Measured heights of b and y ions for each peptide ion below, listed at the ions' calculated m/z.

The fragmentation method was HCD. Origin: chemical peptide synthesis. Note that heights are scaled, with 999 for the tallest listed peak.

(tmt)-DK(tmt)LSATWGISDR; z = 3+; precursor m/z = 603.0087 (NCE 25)
m/z: 175.119 Int.: 649 [y1], m/z: 345.197 Int.: 110 [b1], m/z: 351.731 Int.: 70 [b2++], m/z: 377.178 Int.: 20 [y3], m/z: 408.273 Int.: 120 [b3++], m/z: 451.789 Int.: 120 [b4++],
m/z: 487.308 Int.: 140 [b5++], m/z: 490.262 Int.: 30 [y4], m/z: 537.832 Int.: 210 [b6++], m/z: 547.283 Int.: 120 [y5], m/z: 630.871 Int.: 140 [b7++], m/z: 659.382 Int.: 240 [b8++],
m/z: 715.924 Int.: 180 [b9++], m/z: 731.914 Int.: 170 [y11++], m/z: 733.363 Int.: 110 [y6], m/z: 759.440 Int.: 80 [b10++], m/z: 816.953 Int.: 999 [b11++], m/z: 834.410 Int.: 80 [y7],
m/z: 905.448 Int.: 50 [y8], m/z: 992.480 Int.: 90 [y9], m/z: 1074.656 Int.: 30 [b6], m/z: 1105.564 Int.: 30 [y10]

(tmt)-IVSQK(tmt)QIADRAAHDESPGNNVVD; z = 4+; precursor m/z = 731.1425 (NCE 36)
m/z: 134.045 Int.: 26 [y1], m/z: 233.113 Int.: 210 [y2], m/z: 343.254 Int.: 105 [b1], m/z: 442.323 Int.: 53 [b2], m/z: 507.839 Int.: 79 [b5++], m/z: 529.355 Int.: 13 [b3],
m/z: 533.331 Int.: 39 [b10+++], m/z: 557.010 Int.: 26 [b11+++], m/z: 571.869 Int.: 92 [b6++], m/z: 580.689 Int.: 66 [b12+++], m/z: 626.376 Int.: 210 [b13+++], m/z: 628.411 Int.: 53 [b7++],
m/z: 663.929 Int.: 26 [b8++], m/z: 664.718 Int.: 999 [b14+++], m/z: 707.732 Int.: 670 [b15+++], m/z: 721.443 Int.: 276 [b9++], m/z: 736.743 Int.: 907 [b16+++], m/z: 769.094 Int.: 53 [b17+++],
m/z: 788.101 Int.: 394 [b18+++], m/z: 799.493 Int.: 39 [b10++], m/z: 826.115 Int.: 736 [b19+++], m/z: 864.129 Int.: 683 [b20+++], m/z: 870.530 Int.: 39 [b12++], m/z: 897.152 Int.: 26 [b21+++],
m/z: 939.060 Int.: 39 [b13++], m/z: 996.573 Int.: 105 [b14++], m/z: 1061.094 Int.: 79 [b15++], m/z: 1104.610 Int.: 105 [b16++]

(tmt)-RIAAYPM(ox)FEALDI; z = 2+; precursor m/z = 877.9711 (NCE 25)
m/z: 247.129 Int.: 100 [y2], m/z: 360.213 Int.: 30 [y3], m/z: 386.271 Int.: 30 [b1], m/z: 431.250 Int.: 20 [y4], m/z: 499.355 Int.: 30 [b2], m/z: 524.794 Int.: 50 [b7++],
m/z: 560.293 Int.: 20 [y5], m/z: 570.393 Int.: 40 [b3], m/z: 598.328 Int.: 40 [b8++], m/z: 641.430 Int.: 80 [b4], m/z: 662.850 Int.: 360 [b9++], m/z: 698.368 Int.: 589 [b10++],
m/z: 754.910 Int.: 589 [b11++], m/z: 804.493 Int.: 270 [b5], m/z: 812.424 Int.: 999 [b12++], m/z: 951.449 Int.: 90 [y8], m/z: 1324.692 Int.: 20 [b9], m/z: 1395.729 Int.: 20 [b10]

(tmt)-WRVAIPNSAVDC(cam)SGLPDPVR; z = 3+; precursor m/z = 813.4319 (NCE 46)
m/z: 175.119 Int.: 569 [y1], m/z: 274.187 Int.: 30 [y2], m/z: 286.679 Int.: 100 [b2++], m/z: 371.240 Int.: 999 [y3], m/z: 371.732 Int.: 100 [b4++], m/z: 416.250 Int.: 60 [b1],
m/z: 428.274 Int.: 30 [b5++], m/z: 476.800 Int.: 60 [b6++], m/z: 533.822 Int.: 130 [b7++], m/z: 572.351 Int.: 70 [b2], m/z: 577.338 Int.: 80 [b8++], m/z: 583.320 Int.: 60 [y5],
m/z: 612.856 Int.: 50 [b9++], m/z: 671.419 Int.: 40 [b3], m/z: 719.904 Int.: 70 [b11++], m/z: 742.456 Int.: 80 [b4], m/z: 840.457 Int.: 30 [y8], m/z: 855.540 Int.: 100 [b5],
m/z: 1000.488 Int.: 40 [y9]